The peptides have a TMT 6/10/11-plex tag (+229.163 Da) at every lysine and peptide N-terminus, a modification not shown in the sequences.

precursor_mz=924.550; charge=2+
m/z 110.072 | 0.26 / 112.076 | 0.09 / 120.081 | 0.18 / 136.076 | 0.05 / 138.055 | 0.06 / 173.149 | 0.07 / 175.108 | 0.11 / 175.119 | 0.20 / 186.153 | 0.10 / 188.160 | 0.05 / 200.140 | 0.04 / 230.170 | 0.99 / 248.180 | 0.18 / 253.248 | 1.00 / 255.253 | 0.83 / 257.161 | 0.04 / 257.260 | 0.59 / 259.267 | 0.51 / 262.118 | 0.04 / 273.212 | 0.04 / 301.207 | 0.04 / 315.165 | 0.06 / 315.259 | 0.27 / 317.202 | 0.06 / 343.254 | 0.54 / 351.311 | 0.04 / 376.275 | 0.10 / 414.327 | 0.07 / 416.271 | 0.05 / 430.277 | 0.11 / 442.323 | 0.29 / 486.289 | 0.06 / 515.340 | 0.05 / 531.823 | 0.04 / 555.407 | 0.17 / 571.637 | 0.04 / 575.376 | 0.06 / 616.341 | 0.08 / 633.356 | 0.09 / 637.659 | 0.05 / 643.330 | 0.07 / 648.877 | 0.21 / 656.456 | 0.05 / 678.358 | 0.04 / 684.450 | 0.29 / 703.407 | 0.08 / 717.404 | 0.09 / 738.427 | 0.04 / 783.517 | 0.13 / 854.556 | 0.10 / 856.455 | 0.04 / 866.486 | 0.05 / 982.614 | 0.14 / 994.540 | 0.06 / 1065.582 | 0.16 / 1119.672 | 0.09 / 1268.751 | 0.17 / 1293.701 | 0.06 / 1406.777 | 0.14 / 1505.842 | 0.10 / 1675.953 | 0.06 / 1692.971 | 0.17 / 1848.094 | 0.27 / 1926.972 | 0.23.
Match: LVLEVAQHLGEGVVR
Probability correct: 0.99
PTMs: only the fixed ones
Bond coverage: 12 of 14
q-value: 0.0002
Protein match: ATP synthase subunit beta (KIW84_065960, A0A9D4WEE2)
Location: 134-148
Species: Pisum sativum
Neutral mass: 1847.085 Da
Order not fixed by the main ion series: G10-E11
Ion assignments: 175.12 -> y1 +R, 430.28 -> y4 +GVV, 616.34 -> y6 +GE, 866.49 -> y8 +HL, 994.54 -> y9 +Q, 1065.58 -> y10 +A, 1293.70 -> y12 +EV, 1406.78 -> y13 +L, 1505.84 -> y14 +V, 343.25 -> b1 +L, 442.32 -> b2 +V, 555.41 -> b3 +L, 684.45 -> b4 +E, 783.52 -> b5 +V, 854.56 -> b6 +A, 982.61 -> b7 +Q, 1119.67 -> b8 +H, 738.43 -> b12(2+), 257.16 -> y2-NH3, 315.26 -> a1, 414.33 -> a2, 656.46 -> a4, 1848.09 -> p, 110.07 -> H immonium, 230.17 -> whole tag

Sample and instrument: Sample from Lathyrus oleraceus subsp. oleraceus. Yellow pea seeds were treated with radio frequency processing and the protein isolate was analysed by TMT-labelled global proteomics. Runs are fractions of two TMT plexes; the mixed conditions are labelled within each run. Recorded for this sample: material: seed protein isolate. Protease used: trypsin. Tandem mass spectra were obtained on Q Exactive.